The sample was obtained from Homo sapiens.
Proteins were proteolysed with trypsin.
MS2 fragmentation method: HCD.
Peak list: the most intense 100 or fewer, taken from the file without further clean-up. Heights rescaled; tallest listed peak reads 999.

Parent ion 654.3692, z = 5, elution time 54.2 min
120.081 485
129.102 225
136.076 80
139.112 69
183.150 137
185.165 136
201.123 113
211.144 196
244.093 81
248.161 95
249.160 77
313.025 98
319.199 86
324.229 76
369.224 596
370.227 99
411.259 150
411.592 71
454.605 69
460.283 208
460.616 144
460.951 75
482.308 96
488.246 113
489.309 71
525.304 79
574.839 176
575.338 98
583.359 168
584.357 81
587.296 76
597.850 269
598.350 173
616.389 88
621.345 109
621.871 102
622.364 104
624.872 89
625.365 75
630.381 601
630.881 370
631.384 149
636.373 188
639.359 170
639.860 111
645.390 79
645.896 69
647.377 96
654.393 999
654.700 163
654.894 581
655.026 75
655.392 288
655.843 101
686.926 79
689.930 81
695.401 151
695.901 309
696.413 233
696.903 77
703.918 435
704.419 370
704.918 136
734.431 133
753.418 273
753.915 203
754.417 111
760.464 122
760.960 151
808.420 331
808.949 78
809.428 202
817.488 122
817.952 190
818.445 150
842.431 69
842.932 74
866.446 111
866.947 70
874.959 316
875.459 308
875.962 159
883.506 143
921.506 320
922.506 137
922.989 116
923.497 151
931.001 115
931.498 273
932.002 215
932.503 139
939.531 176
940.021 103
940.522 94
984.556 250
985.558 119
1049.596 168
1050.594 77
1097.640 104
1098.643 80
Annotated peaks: 248.161: y2, 319.199: y3, 489.309: y5, 636.373: y6, 808.420: y8, 921.506: y9, 1049.596: y10, 525.304: y10 2+, 574.839: y11 2+, 639.359: y12 2+, 695.901: y13 2+, 753.418: y14 2+, 874.959: y16 2+, 931.498: y17 2+, 621.345: b5, 734.431: b6, 630.381: b11 2+, 703.918: b12 2+, 760.464: b13 2+, 817.488: b14 2+, 129.102: y1-H2O, 866.446: y16-NH3 2+, 922.989: y17-NH3 2+, 621.871: b11-NH3 2+, 695.401: b12-NH3 2+, 931.001: b16-NH3 2+, 185.165: a2, 244.093: internal NE, 120.081: immonium F, 575.338: y11 2+ isotope, 630.881: b11 2+ isotope, 631.384: b11 2+ 2nd isotope, 639.860: y12 2+ isotope, 704.419: b12 2+ isotope, 704.918: b12 2+ 2nd isotope, 753.915: y14 2+ isotope, 754.417: y14 2+ 2nd isotope, 760.960: b13 2+ isotope, 809.428: y8 isotope, 866.947: y16-NH3 2+ isotope, 875.459: y16 2+ isotope, 875.962: y16 2+ 2nd isotope, 922.506: y9 isotope, 923.497: y17-NH3 2+ isotope, 932.002: y17 2+ isotope, 932.503: y17 2+ 2nd isotope, 1050.594: y10 isotope
Candidate: VIHRDLKLGNLFLNEDLEVKIGDFGLATK
Estimated confidence: near certain
Calculated mass: 3266.8027 Da | Share of listed intensity explained: 53% | Organism: Homo sapiens | Order not fixed by the main ion series: V1-D5, K7-L11, G22-D23, G25-L26, T28-K29